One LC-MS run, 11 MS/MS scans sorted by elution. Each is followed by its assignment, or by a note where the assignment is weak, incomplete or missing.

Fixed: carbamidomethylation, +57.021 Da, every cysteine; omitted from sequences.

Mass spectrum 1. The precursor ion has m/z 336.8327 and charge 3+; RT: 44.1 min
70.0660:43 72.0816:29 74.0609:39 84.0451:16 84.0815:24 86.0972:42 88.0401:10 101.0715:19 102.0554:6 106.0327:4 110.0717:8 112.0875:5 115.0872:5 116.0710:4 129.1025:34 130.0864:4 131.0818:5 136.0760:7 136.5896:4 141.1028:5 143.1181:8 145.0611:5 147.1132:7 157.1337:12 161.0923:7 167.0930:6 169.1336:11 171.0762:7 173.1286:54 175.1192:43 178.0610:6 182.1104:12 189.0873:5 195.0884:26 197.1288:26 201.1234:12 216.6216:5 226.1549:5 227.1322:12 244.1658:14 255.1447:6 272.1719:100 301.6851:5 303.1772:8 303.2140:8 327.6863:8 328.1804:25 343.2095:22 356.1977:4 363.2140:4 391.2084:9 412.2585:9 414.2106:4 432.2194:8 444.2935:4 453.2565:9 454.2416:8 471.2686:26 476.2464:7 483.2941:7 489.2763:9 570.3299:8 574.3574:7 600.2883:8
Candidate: GHPVSGSDPR 90%
Error: -2.2 ppm
Measured neutral mass: 1007.476 Da
Residues whose order the peaks leave open: G1-H2, P3-V4, S5-D8
Ions assigned: 272.1719 y2; 70.0660 P immonium; 175.1192 y1; 72.0816 V immonium; 195.0884 b2; 88.0401 D immonium; 391.2084 b4; 110.0717 H immonium; 167.0930 a2; 255.1447 y2-NH3; 112.0875 R-NH3 immonium; 136.5896 y2++; 363.2140 a4

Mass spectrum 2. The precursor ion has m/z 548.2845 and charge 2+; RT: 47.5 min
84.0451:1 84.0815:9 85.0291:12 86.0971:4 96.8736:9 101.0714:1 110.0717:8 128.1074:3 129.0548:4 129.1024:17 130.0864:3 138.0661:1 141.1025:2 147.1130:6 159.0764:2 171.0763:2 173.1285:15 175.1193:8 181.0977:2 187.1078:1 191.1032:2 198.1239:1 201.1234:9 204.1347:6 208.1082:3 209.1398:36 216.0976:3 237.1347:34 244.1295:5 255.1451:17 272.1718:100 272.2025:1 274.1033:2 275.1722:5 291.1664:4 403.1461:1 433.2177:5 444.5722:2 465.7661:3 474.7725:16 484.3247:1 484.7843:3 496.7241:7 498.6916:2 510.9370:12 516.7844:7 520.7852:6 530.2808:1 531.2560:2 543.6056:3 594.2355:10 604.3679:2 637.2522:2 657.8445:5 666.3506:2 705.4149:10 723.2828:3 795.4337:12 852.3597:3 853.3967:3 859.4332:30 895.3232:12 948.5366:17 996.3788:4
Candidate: HVPGTVM[Oxidation]NPK 60%; or something unlisted 40%
Measured neutral mass: 1094.554 Da
Ions assigned: 209.1398 a2; 237.1347 b2; 859.4332 y8; 129.1024 y1-H2O; 795.4337 y8-CH4SO; 84.0815 K-NH3 immonium; 110.0717 H immonium; 147.1130 y1; 130.0864 y1-NH3

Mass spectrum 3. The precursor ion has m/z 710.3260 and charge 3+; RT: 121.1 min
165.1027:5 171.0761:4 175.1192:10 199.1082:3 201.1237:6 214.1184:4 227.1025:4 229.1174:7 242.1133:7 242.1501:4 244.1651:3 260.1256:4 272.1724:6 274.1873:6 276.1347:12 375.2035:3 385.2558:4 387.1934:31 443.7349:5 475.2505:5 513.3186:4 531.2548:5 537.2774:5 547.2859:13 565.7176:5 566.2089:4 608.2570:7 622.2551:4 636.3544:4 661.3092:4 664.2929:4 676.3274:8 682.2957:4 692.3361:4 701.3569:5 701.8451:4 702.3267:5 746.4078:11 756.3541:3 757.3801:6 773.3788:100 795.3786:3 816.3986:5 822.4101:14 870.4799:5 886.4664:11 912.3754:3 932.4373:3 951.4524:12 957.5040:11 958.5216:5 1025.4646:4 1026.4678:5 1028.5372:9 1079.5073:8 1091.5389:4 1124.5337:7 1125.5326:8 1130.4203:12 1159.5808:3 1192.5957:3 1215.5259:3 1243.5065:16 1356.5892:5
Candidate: EMHQGVM[Oxidation]EDGLLPESGEVR 90%
Error: -0.2 ppm
Measured neutral mass: 2127.956 Da
Residues whose order the peaks leave open: E1-V6, M7-G10, S15-E17
Ions assigned: 773.3788 y7; 387.1934 y7++; 1243.5065 b11; 547.2859 y5; 1130.4203 b10; 886.4664 y8; 175.1192 y1; 676.3274 y6; 229.1174 int EV; 274.1873 y2; 201.1237 int EV-CO; 443.7349 y8++; 565.7176 b10++; 1356.5892 b12; 227.1025 int PE; 682.2957 b6; 566.2089 b5-NH3; 622.2551 b11++; 664.2929 b6-H2O; 199.1082 int PE-CO; 756.3541 y7-NH3

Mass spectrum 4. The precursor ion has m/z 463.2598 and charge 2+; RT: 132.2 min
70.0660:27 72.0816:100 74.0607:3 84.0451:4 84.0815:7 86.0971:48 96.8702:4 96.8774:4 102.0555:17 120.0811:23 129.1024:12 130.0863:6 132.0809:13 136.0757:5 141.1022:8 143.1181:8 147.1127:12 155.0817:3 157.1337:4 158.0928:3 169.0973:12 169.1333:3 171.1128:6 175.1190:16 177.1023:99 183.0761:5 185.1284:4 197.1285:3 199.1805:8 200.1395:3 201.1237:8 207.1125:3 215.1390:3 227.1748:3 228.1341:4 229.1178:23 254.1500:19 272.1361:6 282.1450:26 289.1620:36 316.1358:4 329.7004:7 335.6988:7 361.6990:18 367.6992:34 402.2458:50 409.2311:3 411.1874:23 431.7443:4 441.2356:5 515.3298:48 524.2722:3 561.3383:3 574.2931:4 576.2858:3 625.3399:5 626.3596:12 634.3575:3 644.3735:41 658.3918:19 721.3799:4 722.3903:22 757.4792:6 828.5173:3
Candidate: [Gln->pyro-Glu]-QAVLDQLR 75%; or something unlisted 25%
Measured neutral mass: 924.505 Da
Ions assigned: 72.0816 V immonium; 86.0971 L/I immonium; 644.3735 y5; 282.1450 b3; 254.1500 a3; 175.1190 y1; 626.3596 y5-H2O; 183.0761 b2; 84.0451 a1; 155.0817 a2; 158.0928 y1-NH3

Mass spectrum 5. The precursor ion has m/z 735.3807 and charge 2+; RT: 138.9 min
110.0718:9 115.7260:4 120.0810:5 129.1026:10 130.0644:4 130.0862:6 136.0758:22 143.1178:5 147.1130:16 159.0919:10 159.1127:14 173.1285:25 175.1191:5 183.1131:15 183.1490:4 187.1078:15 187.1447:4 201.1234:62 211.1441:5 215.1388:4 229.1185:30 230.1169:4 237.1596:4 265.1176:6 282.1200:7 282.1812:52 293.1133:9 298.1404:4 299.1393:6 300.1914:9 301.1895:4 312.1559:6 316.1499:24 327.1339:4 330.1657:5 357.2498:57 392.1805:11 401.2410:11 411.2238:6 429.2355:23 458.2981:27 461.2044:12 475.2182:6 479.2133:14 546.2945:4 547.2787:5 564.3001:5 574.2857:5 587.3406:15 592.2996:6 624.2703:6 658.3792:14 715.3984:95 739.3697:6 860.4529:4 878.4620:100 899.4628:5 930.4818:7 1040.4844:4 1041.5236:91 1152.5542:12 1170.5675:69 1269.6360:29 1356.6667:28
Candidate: ISVEYYGAETPLK 99%
Error: +1.3 ppm
Measured neutral mass: 1468.747 Da
Residues whose order the peaks leave open: P11-L12
Ions assigned: 878.4620 y8; 715.3984 y7; 1041.5236 y9; 1170.5675 y10; 201.1234 b2; 357.2498 y3; 282.1812 b3-H2O; 229.1185 int VE; 1269.6360 y11; 1356.6667 y12; 458.2981 y4; 173.1285 a2; 316.1499 int SVE; 429.2355 b4; 136.0758 Y immonium; 147.1130 y1; 187.1078 int SV; 183.1131 b2-H2O; 587.3406 y5; 479.2133 int SVEY; 159.1127 int SV-CO; 658.3792 y6; 1152.5542 y10-H2O; 392.1805 int VEY; 401.2410 a4; 129.1026 y1-H2O; 300.1914 b3; 293.1133 int EY; 592.2996 b5; 299.1393 int YY-CO; 411.2238 b4-H2O; 130.0862 y1-NH3; 265.1176 int EY-CO; 564.3001 a5; 211.1441 int PL; 574.2857 b5-H2O; 183.1490 int PL-CO; 327.1339 int YY; 298.1404 int SVE-H2O; 860.4529 y8-H2O

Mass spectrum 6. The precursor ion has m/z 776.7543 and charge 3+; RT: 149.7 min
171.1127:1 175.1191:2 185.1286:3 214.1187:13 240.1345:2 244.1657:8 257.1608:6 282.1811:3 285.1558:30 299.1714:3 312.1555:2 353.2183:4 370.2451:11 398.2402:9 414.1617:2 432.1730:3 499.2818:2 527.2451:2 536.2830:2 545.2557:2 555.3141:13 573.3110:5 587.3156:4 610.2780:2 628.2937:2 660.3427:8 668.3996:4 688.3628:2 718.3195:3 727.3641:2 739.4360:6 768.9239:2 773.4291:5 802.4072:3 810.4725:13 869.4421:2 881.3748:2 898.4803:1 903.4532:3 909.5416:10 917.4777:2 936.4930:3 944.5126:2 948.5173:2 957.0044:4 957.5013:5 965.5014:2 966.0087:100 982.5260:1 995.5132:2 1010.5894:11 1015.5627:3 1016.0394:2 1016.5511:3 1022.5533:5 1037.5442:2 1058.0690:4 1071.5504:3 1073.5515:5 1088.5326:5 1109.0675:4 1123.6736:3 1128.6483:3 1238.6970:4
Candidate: GGVAIPGVRPGSATATYLSGVQNR 90%
Error: +2.8 ppm
Measured neutral mass: 2327.241 Da
Residues whose order the peaks leave open: G1-V3, G7-A15, G20-N23
Ions assigned: 966.0087 y19++; 285.1558 b4; 214.1187 b3; 370.2451 a5; 398.2402 b5; 660.3427 y6; 257.1608 a4; 957.5013 y19-NH3++; 1022.5533 y20++; 573.3110 y5; 773.4291 y7; 957.0044 y19-H2O++; 1058.0690 y21++; 282.1811 int AIP; 936.4930 y8; 185.1286 int AI; 917.4777 y18++; 1037.5442 y9; 175.1191 y1; 171.1127 int VA

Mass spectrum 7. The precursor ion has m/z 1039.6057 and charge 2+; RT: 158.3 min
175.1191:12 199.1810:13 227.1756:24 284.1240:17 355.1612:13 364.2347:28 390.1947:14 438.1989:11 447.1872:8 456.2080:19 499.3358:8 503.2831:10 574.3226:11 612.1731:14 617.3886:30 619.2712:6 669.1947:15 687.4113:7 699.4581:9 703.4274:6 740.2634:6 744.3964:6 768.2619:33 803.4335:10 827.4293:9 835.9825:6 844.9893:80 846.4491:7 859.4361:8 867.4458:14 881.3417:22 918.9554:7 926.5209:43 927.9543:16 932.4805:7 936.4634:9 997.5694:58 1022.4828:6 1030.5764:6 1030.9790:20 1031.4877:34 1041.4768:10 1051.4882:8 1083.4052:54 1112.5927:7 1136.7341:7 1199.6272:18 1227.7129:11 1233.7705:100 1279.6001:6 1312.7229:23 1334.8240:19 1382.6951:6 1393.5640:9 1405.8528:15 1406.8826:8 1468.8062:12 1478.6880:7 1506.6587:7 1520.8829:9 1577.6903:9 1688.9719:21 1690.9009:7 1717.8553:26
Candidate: LIYPADATPPQVLTVRPVK 99%
Error: +1.6 ppm
Measured neutral mass: 2077.197 Da
Residues whose order the peaks leave open: P4-A5, P9-L13, T14-V15, R16-K19
Ions assigned: 1233.7705 y11; 844.9893 y16++; 926.5209 y17++; 617.3886 y11++; 227.1756 b2; 1688.9719 y16; 1334.8240 y12; 456.2080 int PADAT; 284.1240 int PAD; 1405.8528 y13; 199.1810 a2; 355.1612 int PADA; 699.4581 y6; 827.4293 b8-H2O; 1520.8829 y14; 447.1872 int YPAD; 499.3358 y4; 744.3964 b7; 703.4274 y13++; 835.9825 y16-H2O++

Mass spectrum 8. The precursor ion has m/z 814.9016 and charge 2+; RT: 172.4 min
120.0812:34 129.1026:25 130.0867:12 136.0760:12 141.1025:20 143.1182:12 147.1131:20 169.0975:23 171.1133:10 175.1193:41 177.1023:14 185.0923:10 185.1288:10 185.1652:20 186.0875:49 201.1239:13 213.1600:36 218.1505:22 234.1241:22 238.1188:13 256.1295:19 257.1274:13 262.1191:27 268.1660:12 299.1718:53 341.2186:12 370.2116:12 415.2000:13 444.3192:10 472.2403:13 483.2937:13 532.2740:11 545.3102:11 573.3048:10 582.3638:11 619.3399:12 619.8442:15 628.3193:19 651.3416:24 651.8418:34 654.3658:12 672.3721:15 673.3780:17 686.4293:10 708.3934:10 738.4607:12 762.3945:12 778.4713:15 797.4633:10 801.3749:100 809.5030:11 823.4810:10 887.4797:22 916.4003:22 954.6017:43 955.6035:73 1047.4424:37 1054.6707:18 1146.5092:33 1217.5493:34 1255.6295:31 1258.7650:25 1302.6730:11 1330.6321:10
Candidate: GQLLAVMDPGDIEDR 99%
Error: +0.7 ppm
Measured neutral mass: 1627.789 Da
Residues whose order the peaks leave open: G1-Q2, P9-D11, I12-D14
Ions assigned: 801.3749 y7; 299.1718 b3; 186.0875 b2; 175.1193 y1; 1047.4424 y9; 1217.5493 y11; 1146.5092 y10; 916.4003 y8; 483.2937 b5; 532.2740 y4; 582.3638 b6; 1330.6321 y12
Probably co-isolated: APSLGFVPLKGDILAK/2 at m/z 813.49, with 147.1131 y1; 169.0975 b2; 218.1505 y2; 256.1295 b3; 444.3192 y4; 573.3048 b6; 672.3721 b7; 954.6017 y9

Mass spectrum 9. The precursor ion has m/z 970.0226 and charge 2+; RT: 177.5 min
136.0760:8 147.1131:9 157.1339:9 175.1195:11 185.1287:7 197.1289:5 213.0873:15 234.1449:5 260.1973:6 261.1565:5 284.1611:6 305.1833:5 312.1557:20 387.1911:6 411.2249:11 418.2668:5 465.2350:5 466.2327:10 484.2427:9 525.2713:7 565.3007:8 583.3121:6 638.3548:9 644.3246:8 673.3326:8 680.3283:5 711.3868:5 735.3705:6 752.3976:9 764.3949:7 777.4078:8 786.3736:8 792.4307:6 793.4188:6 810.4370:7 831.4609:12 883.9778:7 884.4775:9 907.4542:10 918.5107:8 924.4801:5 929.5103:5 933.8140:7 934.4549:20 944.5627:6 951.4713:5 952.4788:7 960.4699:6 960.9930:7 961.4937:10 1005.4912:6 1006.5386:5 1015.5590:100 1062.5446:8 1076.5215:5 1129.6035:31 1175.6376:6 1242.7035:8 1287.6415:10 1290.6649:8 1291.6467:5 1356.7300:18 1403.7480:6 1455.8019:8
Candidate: TAPDVVNLNPPFAANLASK 99%
Error: +4.9 ppm
Measured neutral mass: 1938.031 Da
Residues whose order the peaks leave open: T1-A2, P3-V5, N7-L8, P11-N15
Ions assigned: 1015.5590 y10; 1129.6035 y11; 312.1557 int PDV; 1356.7300 y13; 213.0873 int PD; 411.2249 int PDVV; 466.2327 b5-H2O; 907.4542 b9-NH3; 157.1339 int LA-CO; 484.2427 b5; 884.4775 y17++ iso1; 147.1131 y1; 638.3548 int PDVVNL; 1455.8019 y14; 918.5107 y9; 565.3007 y11++; 185.1287 int LA; 525.2713 int PDVVN; 810.4370 b8; 883.9778 y17++; 583.3121 b6; 793.4188 b8-NH3; 792.4307 b8-H2O; 924.4801 b9; 305.1833 y3; 418.2668 y4; 680.3283 b7-NH3; 234.1449 y2

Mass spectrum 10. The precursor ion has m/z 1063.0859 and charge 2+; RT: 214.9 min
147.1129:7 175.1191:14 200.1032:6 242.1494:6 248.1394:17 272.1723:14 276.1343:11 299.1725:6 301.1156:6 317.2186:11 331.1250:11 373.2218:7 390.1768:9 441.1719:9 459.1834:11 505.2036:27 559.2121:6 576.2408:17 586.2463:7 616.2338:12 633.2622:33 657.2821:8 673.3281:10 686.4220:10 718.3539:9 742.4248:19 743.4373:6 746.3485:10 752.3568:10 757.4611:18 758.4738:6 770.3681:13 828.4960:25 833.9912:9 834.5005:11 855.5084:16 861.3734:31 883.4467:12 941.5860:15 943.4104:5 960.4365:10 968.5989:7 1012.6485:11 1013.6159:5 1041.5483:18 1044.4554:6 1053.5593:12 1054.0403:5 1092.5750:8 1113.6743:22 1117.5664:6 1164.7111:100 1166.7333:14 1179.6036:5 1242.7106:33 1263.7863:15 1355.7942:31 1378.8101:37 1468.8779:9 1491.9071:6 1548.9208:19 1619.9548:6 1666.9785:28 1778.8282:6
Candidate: GAAGSDPTLLETALAAQQLGLK 99%
Error: +6.9 ppm
Measured neutral mass: 2124.157 Da
Residues whose order the peaks leave open: G1-A3, G4-D6, P7-T8, T12-A13, Q17-L19, G20-L21
Ions assigned: 1242.7106 y12; 1355.7942 y13; 1666.9785 y16; 828.4960 y8; 1113.6743 y11; 757.4611 y7; 941.5860 y9; 770.3681 b9; 883.4467 b10; 834.5005 y16++ iso1; 459.1834 b6; 331.1250 int AGSD; 317.2186 y3; 686.4220 y6; 752.3568 b9-H2O; 833.9912 y16++; 1468.8779 y14; 441.1719 b6-H2O; 657.2821 b8; 147.1129 y1; 200.1032 b3; 299.1725 int QLG

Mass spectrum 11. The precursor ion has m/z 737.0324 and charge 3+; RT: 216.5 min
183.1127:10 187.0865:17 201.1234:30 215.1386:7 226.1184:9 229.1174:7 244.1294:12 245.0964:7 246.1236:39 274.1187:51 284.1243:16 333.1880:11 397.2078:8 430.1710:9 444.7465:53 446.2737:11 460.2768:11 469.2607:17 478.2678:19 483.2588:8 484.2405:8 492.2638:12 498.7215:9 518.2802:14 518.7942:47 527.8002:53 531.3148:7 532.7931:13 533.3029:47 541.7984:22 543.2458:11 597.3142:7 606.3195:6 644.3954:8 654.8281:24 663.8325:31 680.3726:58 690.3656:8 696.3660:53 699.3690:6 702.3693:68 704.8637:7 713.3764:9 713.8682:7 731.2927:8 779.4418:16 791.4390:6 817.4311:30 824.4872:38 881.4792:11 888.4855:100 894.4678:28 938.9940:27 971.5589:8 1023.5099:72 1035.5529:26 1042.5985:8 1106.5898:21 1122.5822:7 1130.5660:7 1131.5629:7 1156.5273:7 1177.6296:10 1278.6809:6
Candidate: SWSSPADLSTAAFPM[Oxidation]LAALEK 99%
Error: -0.9 ppm
Measured neutral mass: 2208.075 Da
Residues whose order the peaks leave open: S1-W2, S3-D7, L8-S9, A18-K21
Ions assigned: 888.4855 y8; 444.7465 y8++; 274.1187 b2; 246.1236 a2; 824.4872 y8-CH4SO; 1035.5529 y9; 1106.5898 y10; 284.1243 int PAD; 518.2802 y9++; 244.1294 int TAA; 460.2768 y4; 1177.6296 y11; 430.1710 b4-H2O; 226.1184 int TAA-H2O; 731.2927 b7; 644.3954 y6; 397.2078 int PADL; 971.5589 y9-CH4SO; 1042.5985 y10-CH4SO; 484.2405 int PADLS; 531.3148 y5; 1156.5273 b12-H2O; 791.4390 y7; 1278.6809 y12

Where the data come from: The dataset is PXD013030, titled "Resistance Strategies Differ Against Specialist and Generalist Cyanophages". Protease: trypsin. How were the spectra acquired? On Q Exactive, using HCD.